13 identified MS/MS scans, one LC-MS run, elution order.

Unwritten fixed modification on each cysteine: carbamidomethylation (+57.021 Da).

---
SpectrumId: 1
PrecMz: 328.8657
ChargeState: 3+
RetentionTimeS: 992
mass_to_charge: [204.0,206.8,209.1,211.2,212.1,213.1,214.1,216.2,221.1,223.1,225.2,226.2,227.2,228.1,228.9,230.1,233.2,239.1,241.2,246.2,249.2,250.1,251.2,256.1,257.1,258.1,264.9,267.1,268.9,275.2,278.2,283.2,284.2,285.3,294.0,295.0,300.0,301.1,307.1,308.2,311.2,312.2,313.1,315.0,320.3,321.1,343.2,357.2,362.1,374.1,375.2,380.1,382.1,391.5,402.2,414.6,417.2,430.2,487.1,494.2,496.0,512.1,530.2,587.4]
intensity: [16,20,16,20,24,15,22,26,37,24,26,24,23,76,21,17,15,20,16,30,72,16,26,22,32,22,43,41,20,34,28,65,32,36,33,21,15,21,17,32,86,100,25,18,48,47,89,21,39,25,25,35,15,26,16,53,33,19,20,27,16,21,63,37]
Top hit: QATPGGVVKK (95%)
Modifications: none | Explained intensity: 20% | Protein match: Large ribosomal subunit protein uL14 (rplN, P12875) | Order taken from the database: Q1-T3
What each peak is: 228.1 is b_5²⁺, 275.2 is y_2, 294.0 is y_6²⁺, 301.1 is b_3, 343.2 is y_7²⁺, 374.1 is y_3, 512.1 is b_6, 530.2 is y_5, 587.4 is y_6

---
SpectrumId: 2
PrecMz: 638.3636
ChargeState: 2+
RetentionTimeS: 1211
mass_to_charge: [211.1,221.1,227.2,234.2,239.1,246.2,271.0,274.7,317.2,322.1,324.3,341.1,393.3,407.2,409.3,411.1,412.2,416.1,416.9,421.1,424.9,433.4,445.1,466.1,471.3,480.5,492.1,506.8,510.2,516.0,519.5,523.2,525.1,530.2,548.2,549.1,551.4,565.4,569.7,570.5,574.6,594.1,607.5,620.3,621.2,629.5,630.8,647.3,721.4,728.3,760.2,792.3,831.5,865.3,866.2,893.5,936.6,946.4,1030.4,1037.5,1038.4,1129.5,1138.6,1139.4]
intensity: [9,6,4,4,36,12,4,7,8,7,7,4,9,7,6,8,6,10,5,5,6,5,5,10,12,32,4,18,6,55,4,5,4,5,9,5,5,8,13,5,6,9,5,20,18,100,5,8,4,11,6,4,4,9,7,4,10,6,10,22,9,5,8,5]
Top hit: HTTAHVLAQAVK (99%)
Modifications: none | Explained intensity: 48% | Protein match: Threonine--tRNA ligase 2 (thrZ, P18256) | Order taken from the database: none
What each peak is: 211.1 is a_2, 221.1 is b_2-H2O, 239.1 is b_2, 246.2 is y_2, 317.2 is y_3, 322.1 is b_3-H2O, 411.1 is b_4, 416.1 is b_8²⁺, 433.4 is y_8²⁺, 445.1 is y_4, 480.5 is b_9²⁺, 516.0 is y_5 or b_10²⁺, 530.2 is b_5-H2O, 548.2 is b_5, 569.7 is y_11²⁺, 647.3 is b_6, 728.3 is y_7, 760.2 is b_7, 831.5 is b_8, 865.3 is y_8, 936.6 is y_9, 1030.4 is b_10, 1037.5 is y_10, 1038.4 is y_10 M+1, 1129.5 is b_11, 1138.6 is y_11, 1139.4 is y_11 M+1

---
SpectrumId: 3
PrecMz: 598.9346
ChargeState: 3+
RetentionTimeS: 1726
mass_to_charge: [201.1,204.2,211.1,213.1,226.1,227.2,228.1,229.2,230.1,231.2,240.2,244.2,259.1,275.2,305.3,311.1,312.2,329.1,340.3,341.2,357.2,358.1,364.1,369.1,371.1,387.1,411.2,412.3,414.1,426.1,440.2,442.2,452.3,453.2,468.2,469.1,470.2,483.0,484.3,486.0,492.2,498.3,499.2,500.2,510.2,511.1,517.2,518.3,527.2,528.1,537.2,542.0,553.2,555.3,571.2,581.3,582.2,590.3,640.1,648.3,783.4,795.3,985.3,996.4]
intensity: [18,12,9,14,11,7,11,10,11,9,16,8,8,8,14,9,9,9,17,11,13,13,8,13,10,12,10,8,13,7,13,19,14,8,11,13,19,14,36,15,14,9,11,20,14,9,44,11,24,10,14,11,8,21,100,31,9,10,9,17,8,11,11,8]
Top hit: VTTEDPQNDFMPDTGK (90%)
Modifications: none | Explained intensity: 15% | Protein match: Pyruvate carboxylase (pyc, Q9KWU4) | Order taken from the database: V1-T2, T3-D9, P12-D13, G15-K16
What each peak is: 201.1 is b_2, 204.2 is y_2, 305.3 is y_3, 499.2 is y_5-H2O, 517.2 is y_5, 518.3 is y_5 M+1, 648.3 is y_6, 795.3 is y_7

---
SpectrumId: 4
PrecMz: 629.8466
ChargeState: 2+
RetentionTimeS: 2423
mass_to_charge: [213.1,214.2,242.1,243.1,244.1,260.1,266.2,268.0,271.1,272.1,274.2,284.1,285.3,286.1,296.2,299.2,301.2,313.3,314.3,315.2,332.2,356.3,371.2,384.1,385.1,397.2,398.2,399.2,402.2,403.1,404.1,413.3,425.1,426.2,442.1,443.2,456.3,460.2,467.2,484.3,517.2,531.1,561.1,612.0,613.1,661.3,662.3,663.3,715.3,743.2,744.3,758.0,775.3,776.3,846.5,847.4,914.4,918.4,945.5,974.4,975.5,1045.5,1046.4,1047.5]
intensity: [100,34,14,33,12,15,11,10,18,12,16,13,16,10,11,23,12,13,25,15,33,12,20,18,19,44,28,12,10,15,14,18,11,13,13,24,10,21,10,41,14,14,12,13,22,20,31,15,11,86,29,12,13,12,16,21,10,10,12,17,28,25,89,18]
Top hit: VLTSDPGMGIIR (90%)
Modifications: none | Explained intensity: 30% | Protein match: Urocanate hydratase (hutU, P25503) | Order taken from the database: V1-L2, S4-D5, G7-R12
What each peak is: 213.1 is b_2, 271.1 is y_2-NH3, 296.2 is b_3-H2O, 314.3 is b_3, 613.1 is b_6, 743.2 is y_7, 744.3 is y_7 M+1, 945.5 is y_9, 1046.4 is y_10, 1047.5 is y_10 M+1

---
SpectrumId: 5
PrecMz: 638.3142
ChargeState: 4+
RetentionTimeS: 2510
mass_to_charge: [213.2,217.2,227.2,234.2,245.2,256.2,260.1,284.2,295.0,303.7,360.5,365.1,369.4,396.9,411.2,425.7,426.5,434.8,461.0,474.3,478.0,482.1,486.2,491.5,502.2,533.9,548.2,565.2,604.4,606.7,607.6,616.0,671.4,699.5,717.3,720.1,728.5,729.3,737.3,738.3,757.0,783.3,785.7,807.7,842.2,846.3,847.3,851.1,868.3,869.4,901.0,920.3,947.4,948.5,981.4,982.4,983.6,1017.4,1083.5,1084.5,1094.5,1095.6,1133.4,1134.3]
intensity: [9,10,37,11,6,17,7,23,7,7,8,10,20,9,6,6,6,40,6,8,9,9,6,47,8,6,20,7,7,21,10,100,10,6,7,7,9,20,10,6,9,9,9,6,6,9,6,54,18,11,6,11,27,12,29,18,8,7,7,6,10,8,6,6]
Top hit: KPAHTAMMLIPEPWTENTHMSK (99%)
Modifications: none | Explained intensity: 51% | Protein match: Glutamate synthase [NADPH] large chain (gltA, P39812) | Order taken from the database: K1-A6, P11-E12, N17-T18, S21-K22
What each peak is: 234.2 is y_2, 303.7 is b_6²⁺, 365.1 is y_3, 369.4 is b_7²⁺, 434.8 is b_8²⁺, 474.3 is y_8²⁺, 491.5 is b_9²⁺, 502.2 is y_4, 616.0 is y_10²⁺, 671.4 is y_11-H2O²⁺, 717.3 is y_6, 737.3 is b_7, 785.7 is y_13²⁺, 842.2 is y_14²⁺, 846.3 is y_7, 847.3 is y_7 M+1, 868.3 is b_8, 869.4 is b_8 M+1, 947.4 is y_8, 948.5 is y_8 M+1, 981.4 is b_9, 982.4 is b_9 M+1, 1094.5 is b_10, 1095.6 is b_10 M+1, 1133.4 is y_9

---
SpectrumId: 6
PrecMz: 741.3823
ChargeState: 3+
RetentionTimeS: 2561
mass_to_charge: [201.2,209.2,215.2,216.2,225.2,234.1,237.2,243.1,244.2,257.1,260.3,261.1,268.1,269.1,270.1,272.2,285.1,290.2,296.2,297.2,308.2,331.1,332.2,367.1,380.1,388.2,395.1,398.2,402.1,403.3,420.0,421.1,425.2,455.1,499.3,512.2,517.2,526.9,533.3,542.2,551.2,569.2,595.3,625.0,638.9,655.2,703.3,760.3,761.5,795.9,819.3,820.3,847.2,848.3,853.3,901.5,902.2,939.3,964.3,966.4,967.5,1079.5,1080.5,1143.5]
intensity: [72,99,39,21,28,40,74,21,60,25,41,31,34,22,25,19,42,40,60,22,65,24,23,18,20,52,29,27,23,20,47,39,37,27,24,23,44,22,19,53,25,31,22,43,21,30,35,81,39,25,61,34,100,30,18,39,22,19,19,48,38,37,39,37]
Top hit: HVAIPTLEGYHNEEVIWSK (99%)
Modifications: none | Explained intensity: 22% | Protein match: SPbeta prophage-derived uncharacterized protein YopA (yopA, O31937) | Order taken from the database: H1-V2, T6-L7, E8-E14, S18-K19
What each peak is: 209.2 is a_2, 234.1 is y_2, 237.2 is b_2, 308.2 is b_3, 367.1 is b_7²⁺, 402.1 is y_3-H2O, 420.0 is y_3, 533.3 is y_4, 569.2 is y_14³⁺, 795.9 is b_14²⁺, 853.3 is y_14²⁺, 901.5 is y_15²⁺, 902.2 is b_16²⁺

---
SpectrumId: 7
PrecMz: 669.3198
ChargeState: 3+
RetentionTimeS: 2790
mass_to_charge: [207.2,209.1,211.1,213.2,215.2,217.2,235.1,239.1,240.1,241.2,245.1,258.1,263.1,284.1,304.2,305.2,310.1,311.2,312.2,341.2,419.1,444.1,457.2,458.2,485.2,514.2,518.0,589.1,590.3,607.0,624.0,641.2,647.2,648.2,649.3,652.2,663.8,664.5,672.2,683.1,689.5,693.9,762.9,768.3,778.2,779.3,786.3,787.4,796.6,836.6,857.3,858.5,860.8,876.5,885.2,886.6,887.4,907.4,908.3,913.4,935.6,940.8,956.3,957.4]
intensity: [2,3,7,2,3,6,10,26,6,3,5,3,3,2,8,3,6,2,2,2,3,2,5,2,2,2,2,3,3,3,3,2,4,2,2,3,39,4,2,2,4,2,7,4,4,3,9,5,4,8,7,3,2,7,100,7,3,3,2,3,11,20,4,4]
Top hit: YVNTEGEQEAVDTLFYK (99%)
Modifications: none | Explained intensity: 33% | Protein match: 3-isopropylmalate dehydrogenase (leuB, P05645) | Order taken from the database: Y1-V2, N3-A10, D12-L14, Y16-K17
What each peak is: 235.1 is a_2, 263.1 is b_2, 310.1 is y_2, 457.2 is y_3, 786.3 is y_6, 787.4 is y_6 M+1, 885.2 is y_7

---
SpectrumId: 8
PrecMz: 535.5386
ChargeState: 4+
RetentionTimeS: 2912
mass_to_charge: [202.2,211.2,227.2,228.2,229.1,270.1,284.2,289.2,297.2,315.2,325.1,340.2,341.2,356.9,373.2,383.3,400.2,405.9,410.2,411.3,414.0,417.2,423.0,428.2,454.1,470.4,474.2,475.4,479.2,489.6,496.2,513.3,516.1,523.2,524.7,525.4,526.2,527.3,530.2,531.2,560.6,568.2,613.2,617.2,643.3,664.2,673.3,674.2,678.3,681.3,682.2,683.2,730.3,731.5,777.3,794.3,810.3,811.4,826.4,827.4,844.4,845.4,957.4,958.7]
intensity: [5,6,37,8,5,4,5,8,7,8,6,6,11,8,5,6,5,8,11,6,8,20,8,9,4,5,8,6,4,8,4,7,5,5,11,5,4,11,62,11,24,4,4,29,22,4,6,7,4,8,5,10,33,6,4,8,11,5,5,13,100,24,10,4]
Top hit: NNQPINILLAAGELEQHHK (99%)
Modifications: none | Explained intensity: 20% | Protein match: Ferri-bacillibactin esterase BesA (besA, O32102) | Order taken from the database: N1-Q3, I5-N6, G12-L14, E15-H17, H18-K19
What each peak is: 284.2 is y_2, 356.9 is b_3, 454.1 is b_4, 489.6 is y_8²⁺, 524.7 is y_9²⁺, 560.6 is y_10²⁺, 617.2 is y_11²⁺, 678.3 is y_5, 681.3 is b_6, 730.3 is y_13²⁺, 794.3 is b_7

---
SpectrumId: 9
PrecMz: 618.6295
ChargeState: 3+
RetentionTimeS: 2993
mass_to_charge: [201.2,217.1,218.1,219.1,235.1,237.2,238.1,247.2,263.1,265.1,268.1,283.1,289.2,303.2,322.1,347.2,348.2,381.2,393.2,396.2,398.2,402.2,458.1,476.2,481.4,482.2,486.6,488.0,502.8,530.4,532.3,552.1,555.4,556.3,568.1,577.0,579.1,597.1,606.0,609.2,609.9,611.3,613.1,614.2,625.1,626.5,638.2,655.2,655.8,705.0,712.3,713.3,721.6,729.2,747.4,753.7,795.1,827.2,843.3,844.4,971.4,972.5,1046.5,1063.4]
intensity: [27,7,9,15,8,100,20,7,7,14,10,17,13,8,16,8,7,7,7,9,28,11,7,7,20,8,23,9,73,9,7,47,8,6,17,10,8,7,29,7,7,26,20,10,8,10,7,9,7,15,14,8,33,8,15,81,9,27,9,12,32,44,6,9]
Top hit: [-17.0265]-QGNDFVFDNSPDFLKK (90%)
Modifications: cyclisation to pyroglutamate on the N-terminus | Explained intensity: 17% | Protein match: Aldo-keto reductase IolS (iolS, P46336) | Order taken from the database: Q1-G2, D8-S10, P11-K16
What each peak is: 265.1 is b_3-H2O, 283.1 is b_3, 381.2 is b_4-NH3, 398.2 is b_4, 486.6 is y_12³⁺, 532.3 is y_9²⁺, 606.0 is y_10²⁺, 655.2 is y_11²⁺, 729.2 is y_12²⁺, 747.4 is y_6, 843.3 is y_14²⁺, 1046.5 is y_9-NH3, 1063.4 is y_9

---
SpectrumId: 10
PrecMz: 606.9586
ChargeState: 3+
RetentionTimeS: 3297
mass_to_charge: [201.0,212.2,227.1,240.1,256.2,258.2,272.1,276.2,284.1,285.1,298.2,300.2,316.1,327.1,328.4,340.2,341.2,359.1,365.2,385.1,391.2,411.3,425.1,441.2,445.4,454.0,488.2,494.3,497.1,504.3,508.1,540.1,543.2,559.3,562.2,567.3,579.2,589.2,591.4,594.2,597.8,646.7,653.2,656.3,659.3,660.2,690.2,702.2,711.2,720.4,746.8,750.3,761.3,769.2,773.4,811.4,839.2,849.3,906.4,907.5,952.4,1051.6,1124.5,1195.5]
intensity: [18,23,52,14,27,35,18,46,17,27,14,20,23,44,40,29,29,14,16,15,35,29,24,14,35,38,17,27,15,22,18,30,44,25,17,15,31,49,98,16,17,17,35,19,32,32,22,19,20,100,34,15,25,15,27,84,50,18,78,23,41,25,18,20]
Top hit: GINPEIASMWESLDEK (99%)
Modifications: none | Explained intensity: 29% | Protein match: Uncharacterized HTH-type transcriptional regulator YdeE (ydeE, P96662) | Order taken from the database: G1-N3, P4-I6, S8-M9, E15-K16
What each peak is: 276.2 is y_2, 285.1 is b_3, 365.2 is b_4-NH3, 391.2 is y_3, 454.0 is y_7²⁺, 494.3 is b_5-NH3, 504.3 is y_4, 591.4 is y_5, 720.4 is y_6, 906.4 is y_7, 907.5 is y_7 M+1, 1124.5 is y_9, 1195.5 is y_10

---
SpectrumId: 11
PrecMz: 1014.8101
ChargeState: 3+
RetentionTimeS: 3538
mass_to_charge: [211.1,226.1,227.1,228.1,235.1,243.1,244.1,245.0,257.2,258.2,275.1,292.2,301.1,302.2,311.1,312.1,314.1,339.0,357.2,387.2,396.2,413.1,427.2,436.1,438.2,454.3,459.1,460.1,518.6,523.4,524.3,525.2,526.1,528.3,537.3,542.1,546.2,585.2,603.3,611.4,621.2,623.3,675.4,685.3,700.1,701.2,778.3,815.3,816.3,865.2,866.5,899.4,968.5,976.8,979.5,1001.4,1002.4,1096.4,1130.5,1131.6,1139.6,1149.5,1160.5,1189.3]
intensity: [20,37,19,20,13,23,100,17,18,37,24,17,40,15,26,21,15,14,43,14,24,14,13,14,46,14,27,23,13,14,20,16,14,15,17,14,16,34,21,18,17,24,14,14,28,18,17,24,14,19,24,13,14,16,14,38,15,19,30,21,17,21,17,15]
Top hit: ENIPLANQVNQFTSVQEEWDDFYQK (90%)
Modifications: none | Explained intensity: 34% | Protein match: Probable nitronate monooxygenase (yrpB, O05413) | Order taken from the database: E1-N2, L5-V9, N10-E17, Q24-K25
What each peak is: 226.1 is b_2-H2O, 244.1 is b_2, 257.2 is y_2-H2O, 275.1 is y_2, 357.2 is b_3, 438.2 is y_3, 454.3 is b_4, 585.2 is y_4, 815.3 is y_6, 816.3 is y_6 M+1, 979.5 is b_9, 1001.4 is y_7, 1002.4 is y_7 M+1, 1130.5 is y_8, 1131.6 is y_8 M+1

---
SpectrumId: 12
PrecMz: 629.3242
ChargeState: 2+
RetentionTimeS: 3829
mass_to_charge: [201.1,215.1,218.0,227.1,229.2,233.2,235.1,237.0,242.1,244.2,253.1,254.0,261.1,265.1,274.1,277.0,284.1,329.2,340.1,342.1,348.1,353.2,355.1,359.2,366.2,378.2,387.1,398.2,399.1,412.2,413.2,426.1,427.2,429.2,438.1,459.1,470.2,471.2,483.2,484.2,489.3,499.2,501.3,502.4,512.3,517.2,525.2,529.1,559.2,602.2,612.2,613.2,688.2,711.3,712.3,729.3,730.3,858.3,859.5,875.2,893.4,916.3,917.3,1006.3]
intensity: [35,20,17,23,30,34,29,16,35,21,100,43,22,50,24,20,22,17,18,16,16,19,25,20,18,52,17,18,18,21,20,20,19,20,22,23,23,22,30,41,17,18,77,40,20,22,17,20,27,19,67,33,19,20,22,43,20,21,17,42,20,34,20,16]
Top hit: AAVSDALTYLFS (90%)
Modifications: none | Explained intensity: 19% | Protein match: Coproporphyrinogen III oxidase (cgoX, P32397) | Order taken from the database: A1-V3, D5-T8, F11-S12
What each peak is: 235.1 is y_2-H2O, 242.1 is b_3, 253.1 is y_2, 329.2 is b_4, 366.2 is y_3, 426.1 is b_5-H2O, 529.1 is y_4, 711.3 is b_8-H2O, 729.3 is b_8, 730.3 is b_8 M+1

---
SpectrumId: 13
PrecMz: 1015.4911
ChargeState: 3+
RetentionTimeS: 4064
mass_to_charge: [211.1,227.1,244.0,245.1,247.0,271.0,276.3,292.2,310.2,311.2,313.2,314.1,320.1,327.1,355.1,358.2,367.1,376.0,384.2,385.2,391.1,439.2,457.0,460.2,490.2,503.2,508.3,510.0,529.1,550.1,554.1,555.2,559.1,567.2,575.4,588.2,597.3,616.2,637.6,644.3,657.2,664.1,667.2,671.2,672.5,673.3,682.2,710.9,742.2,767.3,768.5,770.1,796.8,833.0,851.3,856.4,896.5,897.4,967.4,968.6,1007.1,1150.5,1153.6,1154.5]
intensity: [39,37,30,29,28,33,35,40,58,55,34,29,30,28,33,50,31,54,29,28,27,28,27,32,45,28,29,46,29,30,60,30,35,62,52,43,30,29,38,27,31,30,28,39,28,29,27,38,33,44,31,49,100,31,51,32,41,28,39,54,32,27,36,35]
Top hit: MDEIVSLCDAYGVPVIEDAAESLGTVYK (90%)
Modifications: only the fixed ones | Explained intensity: 27% | Protein match: Putative pyridoxal phosphate-dependent aminotransferase EpsN (epsN, Q795J3) | Order taken from the database: M1-D2, I4-V5, S6-V13, P14-E17, D18-A19, S22-L23, T25-V26, Y27-K28
What each peak is: 247.0 is b_2, 310.2 is y_2, 376.0 is b_3, 384.2 is y_7²⁺, 391.1 is y_3-H2O, 510.0 is y_4, 567.2 is y_5, 588.2 is b_5, 767.3 is y_7, 796.8 is y_15²⁺, 896.5 is y_8, 897.4 is y_8 M+1, 967.4 is y_9, 1153.6 is y_11

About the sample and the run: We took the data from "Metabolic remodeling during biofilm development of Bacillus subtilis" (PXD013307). Sample from Bacillus subtilis subsp. subtilis NCIB 3610 = ATCC 6051 = DSM 10. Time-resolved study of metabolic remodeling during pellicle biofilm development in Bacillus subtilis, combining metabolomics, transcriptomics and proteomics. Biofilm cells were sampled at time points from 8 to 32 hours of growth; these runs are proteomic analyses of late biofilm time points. Recorded for this sample: strain: NCIB 3610; material: pellicle biofilm cells; time: 32 h. Proteins were proteolysed with trypsin. Fragmentation | HCD. Fragments were measured at unit resolution, so match them within 0.5 m/z.